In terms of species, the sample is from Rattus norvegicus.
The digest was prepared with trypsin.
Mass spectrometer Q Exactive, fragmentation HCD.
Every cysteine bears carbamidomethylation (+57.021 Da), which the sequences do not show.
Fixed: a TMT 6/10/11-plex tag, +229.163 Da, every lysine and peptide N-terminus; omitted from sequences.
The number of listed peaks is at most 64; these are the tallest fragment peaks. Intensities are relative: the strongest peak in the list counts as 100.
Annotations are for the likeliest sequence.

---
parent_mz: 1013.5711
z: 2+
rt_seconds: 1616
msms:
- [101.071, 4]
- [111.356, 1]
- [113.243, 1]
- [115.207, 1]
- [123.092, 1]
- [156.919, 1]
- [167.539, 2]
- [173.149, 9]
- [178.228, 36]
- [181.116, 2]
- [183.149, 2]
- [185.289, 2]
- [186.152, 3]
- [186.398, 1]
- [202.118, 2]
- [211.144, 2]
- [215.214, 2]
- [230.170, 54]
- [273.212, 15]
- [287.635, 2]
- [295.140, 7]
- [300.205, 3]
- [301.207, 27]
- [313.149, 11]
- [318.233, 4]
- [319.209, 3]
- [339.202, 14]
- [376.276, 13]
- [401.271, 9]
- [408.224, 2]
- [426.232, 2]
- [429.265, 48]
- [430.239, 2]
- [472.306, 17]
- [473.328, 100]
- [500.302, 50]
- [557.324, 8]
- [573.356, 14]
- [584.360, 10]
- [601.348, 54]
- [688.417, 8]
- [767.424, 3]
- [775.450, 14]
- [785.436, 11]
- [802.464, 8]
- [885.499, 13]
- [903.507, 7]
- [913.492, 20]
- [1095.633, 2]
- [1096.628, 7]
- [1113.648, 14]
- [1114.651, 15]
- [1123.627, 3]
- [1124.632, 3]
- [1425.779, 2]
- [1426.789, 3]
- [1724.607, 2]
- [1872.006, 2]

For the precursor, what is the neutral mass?
From (m/z − 1.00728) × 2 we get 2025.128 Da.

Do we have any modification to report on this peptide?
No.

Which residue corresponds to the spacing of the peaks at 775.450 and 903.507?
With a residue mass of 128.059, glutamine (Q) matches the gap of 128.057.

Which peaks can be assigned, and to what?
376.276 (y1 +K); 473.328 (y2 +P); 688.417 (y4 +SQ); 775.450 (y5 +S); 903.507 (y6 +Q); 1113.648 (y8 +PL); 557.324 (y8^2+); 301.207 (b1 +A); 429.265 (b2 +Q); 500.302 (b3 +A); 601.348 (b4 +T); 785.436 (b6 +PS); 913.492 (b7 +Q); 1123.627 (b9 +PL); 584.360 (y3-17); 885.499 (y6-18); 1095.633 (y8-18); 767.424 (b6-18); 273.212 (a1); 401.271 (a2); 472.306 (a3); 573.356 (a4); 183.149 (internal PL-28); 211.144 (internal PL); 295.140 (internal PSQ-18); 313.149 (internal PSQ); 339.202 (internal QPL); 426.232 (internal SQPL); 101.071 (immonium Q); 230.170 (cleaved tag); 1114.651 (y8 iso1); 1124.632 (b9 iso1)

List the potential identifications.
AQATPSQPLQSSQPK
Confidence: 99%

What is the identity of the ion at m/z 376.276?
m/z: 376.276 | Ion: y1 | Description: the last residue (K), charge 1+

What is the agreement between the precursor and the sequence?
Calculated m/z: 1013.5703; error: +0.8 ppm.